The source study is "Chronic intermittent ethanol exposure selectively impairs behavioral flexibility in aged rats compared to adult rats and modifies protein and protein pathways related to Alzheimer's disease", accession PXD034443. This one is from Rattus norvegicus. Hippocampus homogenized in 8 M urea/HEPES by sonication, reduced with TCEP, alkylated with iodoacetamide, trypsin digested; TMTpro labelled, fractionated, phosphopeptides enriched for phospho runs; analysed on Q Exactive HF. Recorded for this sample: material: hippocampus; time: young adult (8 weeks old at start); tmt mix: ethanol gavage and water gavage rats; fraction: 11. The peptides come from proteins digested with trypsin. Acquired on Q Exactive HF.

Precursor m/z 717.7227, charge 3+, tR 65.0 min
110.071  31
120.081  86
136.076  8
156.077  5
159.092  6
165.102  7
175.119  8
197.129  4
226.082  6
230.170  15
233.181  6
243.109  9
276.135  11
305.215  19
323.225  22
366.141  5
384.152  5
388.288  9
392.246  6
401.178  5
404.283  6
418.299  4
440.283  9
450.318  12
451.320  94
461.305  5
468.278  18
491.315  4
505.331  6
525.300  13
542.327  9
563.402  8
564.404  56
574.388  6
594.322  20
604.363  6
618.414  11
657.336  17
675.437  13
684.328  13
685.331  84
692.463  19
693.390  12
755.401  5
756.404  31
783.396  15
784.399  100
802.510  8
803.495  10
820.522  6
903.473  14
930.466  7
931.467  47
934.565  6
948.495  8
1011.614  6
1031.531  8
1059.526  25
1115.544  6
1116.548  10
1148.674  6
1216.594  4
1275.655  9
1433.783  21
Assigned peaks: 451.320 -> y1 | 564.404 -> y2 | 692.463 -> y3 | 820.522 -> y4 | 934.565 -> y5 | 468.278 -> b1 | 525.300 -> b2 | 685.331 -> b3 | 784.399 -> b4 | 931.467 -> b5 | 1059.526 -> b6 | 1116.548 -> b7 | 675.437 -> y3-NH3 | 802.510 -> y4-H2O | 803.495 -> y4-NH3 | 440.283 -> a1 | 657.336 -> a3 | 756.404 -> a4 | 903.473 -> a5 | 1031.531 -> a6 | 243.109 -> internal NQ | 276.135 -> internal FQ | 401.178 -> internal QGTN | 120.081 -> immonium F | 136.076 -> immonium Y | 305.215 -> whole tag
Possible sequences:
1. (tmtpro)-YGC(cam)VFQGTNQQIK(tmtpro) (high)
PTMs: a TMTpro tag on the N-terminus, carbamidomethylation on C3 and a TMTpro tag on K13
Formula: C83[13C]14H153N21[15N]4O27S
Theoretical neutral mass: 2150.1440 Da
Matched intensity: 68%
Backbone bonds with an ion: 12 of 12
Source protein: TNF receptor-associated factor (Traf3, A0A0G2K7X2)
Residues: 279-291
Taxon: Rattus norvegicus
Neutral mass: 2150.146 Da
Residues the ladder does not order: none